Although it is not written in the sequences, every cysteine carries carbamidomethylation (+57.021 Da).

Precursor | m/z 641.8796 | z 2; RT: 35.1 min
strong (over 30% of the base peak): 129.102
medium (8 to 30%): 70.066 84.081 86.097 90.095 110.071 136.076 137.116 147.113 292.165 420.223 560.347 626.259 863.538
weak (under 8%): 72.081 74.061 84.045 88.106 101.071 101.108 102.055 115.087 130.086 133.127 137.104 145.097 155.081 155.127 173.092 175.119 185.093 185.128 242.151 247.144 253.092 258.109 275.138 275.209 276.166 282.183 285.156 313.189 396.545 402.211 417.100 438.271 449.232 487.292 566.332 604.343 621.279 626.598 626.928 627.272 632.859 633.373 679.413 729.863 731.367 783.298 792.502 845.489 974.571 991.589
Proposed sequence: YKQALLQYKK (high)
Modified residues: none; Calculated monoisotopic mass: 1281.7445 Da; Precursor error: +0.1 ppm; Intensity explained: 62%; Backbone bonds with an ion: 9 of 9; Neutral mass: 1281.745 Da
Fragment ions:
84.045,immonium Q-NH3
84.081,immonium K-NH3
86.097,immonium L/I
101.071,immonium Q
101.108,immonium K
129.102,y1-H2O
130.086,y1-NH3
136.076,immonium Y
147.113,y1
275.138,b2-NH3
275.209,y2
292.165,b2
313.189,int. QAL
402.211,b3-H2O
420.223,b3
438.271,y3
560.347,y9²⁺
566.332,y4
604.343,b5
633.373,prec-NH3²⁺
679.413,y5
792.502,y6
845.489,b7
863.538,y7
974.571,y8-NH3
991.589,y8

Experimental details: Organism of origin: Homo sapiens. Recorded for this sample: strain: U2OS; material: cells; extract: cytosolic fraction; method: SILAC labelling, Q Exactive. Enzyme used for proteolysis: trypsin. Spectra were acquired by HCD fragmentation.